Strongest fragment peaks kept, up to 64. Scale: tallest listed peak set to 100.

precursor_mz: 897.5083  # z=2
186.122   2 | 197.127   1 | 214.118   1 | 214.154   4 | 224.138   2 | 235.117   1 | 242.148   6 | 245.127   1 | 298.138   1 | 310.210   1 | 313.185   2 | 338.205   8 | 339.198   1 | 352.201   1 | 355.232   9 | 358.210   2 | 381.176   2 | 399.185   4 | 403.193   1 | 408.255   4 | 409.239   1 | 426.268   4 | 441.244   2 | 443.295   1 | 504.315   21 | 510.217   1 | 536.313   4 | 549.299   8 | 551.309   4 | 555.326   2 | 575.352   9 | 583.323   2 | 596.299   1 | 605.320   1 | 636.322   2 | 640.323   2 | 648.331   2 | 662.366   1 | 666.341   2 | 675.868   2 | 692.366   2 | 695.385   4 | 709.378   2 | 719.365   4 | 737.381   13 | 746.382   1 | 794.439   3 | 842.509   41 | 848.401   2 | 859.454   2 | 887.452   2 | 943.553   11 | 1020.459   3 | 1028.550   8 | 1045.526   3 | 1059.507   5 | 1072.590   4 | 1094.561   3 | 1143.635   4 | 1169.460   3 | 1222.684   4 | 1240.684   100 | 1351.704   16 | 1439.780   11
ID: QLLAQPAETPGLAPFLK (prob. 99%)
Modified residues: none | Calculated mass: 1793.0087 Da | Intensity explained: 70% | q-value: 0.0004 | From protein: Importin N-terminal domain-containing protein (PPAR00522_LOCUS12286, A0A7S0V0E3) | Protein positions: 189-205
Assigned peaks:
a2 214.154
b2-H2O 224.138
b2 242.148
PF internal 245.127
PAE internal 298.138
LAQ internal 313.185
b3-NH3 338.205
PGLA internal 339.198
b3 355.232
PFL internal 358.210
PAET internal 399.185
b4-H2O 408.255
b4-NH3 409.239
b4 426.268
y4 504.315
b5-H2O 536.313
y5 575.352
PGLAPF internal 583.323
y13-H2O++ 675.868
y8 842.509
y9 943.553
y10 1072.590
y11 1143.635
y12-H2O 1222.684
y12 1240.684
y14 1439.780

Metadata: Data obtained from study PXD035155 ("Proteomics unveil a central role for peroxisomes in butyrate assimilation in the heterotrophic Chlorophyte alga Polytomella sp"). Source organism: Polytomella sp. SAG 198.80. Experimental condition: strain: SAG 198.80; material: cells; medium: HAP medium with acetate (1 gC/L); time: exponential growth phase. The protease used was trypsin. Note that the instrument was Q Exactive HF.